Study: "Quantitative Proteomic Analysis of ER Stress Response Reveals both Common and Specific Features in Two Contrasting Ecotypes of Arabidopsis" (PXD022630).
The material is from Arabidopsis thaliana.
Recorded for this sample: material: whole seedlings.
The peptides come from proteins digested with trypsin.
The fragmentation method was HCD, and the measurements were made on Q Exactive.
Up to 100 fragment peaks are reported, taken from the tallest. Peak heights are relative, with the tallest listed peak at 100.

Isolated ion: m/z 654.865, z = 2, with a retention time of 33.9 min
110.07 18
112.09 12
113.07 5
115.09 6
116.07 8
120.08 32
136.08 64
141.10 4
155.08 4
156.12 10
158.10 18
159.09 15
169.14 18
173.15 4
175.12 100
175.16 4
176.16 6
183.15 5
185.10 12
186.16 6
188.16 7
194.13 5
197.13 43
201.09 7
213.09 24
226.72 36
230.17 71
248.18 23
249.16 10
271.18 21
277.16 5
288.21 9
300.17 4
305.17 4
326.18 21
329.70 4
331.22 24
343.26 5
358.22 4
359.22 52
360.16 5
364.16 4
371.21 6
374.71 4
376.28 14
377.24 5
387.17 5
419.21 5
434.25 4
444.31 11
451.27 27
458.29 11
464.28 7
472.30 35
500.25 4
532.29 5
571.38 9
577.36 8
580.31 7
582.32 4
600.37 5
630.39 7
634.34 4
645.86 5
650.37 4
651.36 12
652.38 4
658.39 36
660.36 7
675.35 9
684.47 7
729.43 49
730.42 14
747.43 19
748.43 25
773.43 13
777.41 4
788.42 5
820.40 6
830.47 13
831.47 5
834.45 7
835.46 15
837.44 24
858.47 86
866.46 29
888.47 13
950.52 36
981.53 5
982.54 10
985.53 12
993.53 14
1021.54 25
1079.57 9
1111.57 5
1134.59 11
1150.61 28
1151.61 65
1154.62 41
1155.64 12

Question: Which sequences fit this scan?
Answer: [TMT6plex]-EIWAEYLR
Reliability: 0.99

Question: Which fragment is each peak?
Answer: 175.12 y1; 858.47 b5; 230.17 intact tag; 136.08 imm Y; 359.22 b1; 729.43 b4; 950.52 y7; 658.39 b3; 472.30 b2; 451.27 y3; 1021.54 b6; 837.44 y6; 331.22 a1; 271.18 y2-NH3; 158.10 y1-NH3; 159.09 imm W; 730.42 b4 M+1; 993.53 a6; 830.47 a5; 112.09 imm R-NH3; 651.36 y5; 444.31 a2; 249.16 int YL-CO; 288.21 y2; 630.39 a3; 201.09 int AE; 820.40 y6-NH3; 371.21 int IWA; 387.17 int WAE; 277.16 int YL; 831.47 a5 M+1; 645.86 parent-H2O++; 364.16 int AEY; 500.25 int IWAE; 300.17 int IW; 434.25 y3-NH3; 634.34 y5-NH3

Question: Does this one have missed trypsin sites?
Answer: None present.

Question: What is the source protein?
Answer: Delta(14)-sterol reductase (FK, Q9LDR4), residues 351 to 358 (shared; other genes: 1).

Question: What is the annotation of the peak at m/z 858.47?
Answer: Peak at m/z 858.47, assigned b5: the first 5 residues (EIWAE), charge 1+.

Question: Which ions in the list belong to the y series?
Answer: y1, y2, y3, y5, y6 and y7.